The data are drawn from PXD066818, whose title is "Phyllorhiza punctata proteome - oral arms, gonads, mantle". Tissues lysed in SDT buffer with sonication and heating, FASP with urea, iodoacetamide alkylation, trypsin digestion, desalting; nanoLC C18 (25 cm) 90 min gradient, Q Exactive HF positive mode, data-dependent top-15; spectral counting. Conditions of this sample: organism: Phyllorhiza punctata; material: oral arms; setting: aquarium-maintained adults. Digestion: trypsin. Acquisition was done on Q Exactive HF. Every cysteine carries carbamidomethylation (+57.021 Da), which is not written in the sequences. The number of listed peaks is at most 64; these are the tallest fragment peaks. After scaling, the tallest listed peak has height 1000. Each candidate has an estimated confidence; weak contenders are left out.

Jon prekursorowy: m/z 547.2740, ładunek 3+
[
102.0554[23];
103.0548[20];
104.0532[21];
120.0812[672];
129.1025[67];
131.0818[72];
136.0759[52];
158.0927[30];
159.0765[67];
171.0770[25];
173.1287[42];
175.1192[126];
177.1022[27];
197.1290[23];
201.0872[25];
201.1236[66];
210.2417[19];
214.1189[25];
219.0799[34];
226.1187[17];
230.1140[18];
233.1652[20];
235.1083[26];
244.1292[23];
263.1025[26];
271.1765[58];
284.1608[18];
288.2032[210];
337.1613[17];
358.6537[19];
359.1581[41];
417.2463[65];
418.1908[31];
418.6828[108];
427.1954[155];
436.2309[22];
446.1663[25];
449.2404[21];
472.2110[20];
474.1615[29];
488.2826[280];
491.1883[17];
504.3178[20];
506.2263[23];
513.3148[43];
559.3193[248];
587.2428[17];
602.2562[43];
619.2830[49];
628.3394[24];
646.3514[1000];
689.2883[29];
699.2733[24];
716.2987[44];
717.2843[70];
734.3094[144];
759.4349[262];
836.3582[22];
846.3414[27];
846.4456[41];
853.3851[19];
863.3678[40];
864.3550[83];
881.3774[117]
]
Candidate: FDKDGNGFISAAELR
Certainty: almost certain, 99%
Molecular formula: C72H110N20O24 | Error: -0.0 ppm | Share of listed intensity explained: 78% | Backbone bonds with an ion: 10 of 14 | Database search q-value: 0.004 | Neutral mass: 1638.800 Da | Peptide ends: one end was not made by the enzyme
Peak identities:
  175.1192 y1
  288.2032 y2
  417.2463 y3
  488.2826 y4
  559.3193 y5
  646.3514 y6
  759.4349 y7
  263.1025 b2
  506.2263 b4
  734.3094 b7
  881.3774 b8
  158.0927 y1-NH3
  271.1765 y2-NH3
  628.3394 y6-H2O
  716.2987 b7-H2O
  717.2843 b7-NH3
  358.6537 b7-H2O++
  863.3678 b8-H2O
  864.3550 b8-NH3
  235.1083 a2
  853.3851 a8
  131.0818 int SA-CO
  159.0765 int SA
  173.1287 int IS-CO
  201.0872 int AE
  201.1236 int IS
  230.1140 int SAA
  244.1292 int DK
  359.1581 int DKD
  102.0554 Imm-E
  120.0812 Imm-F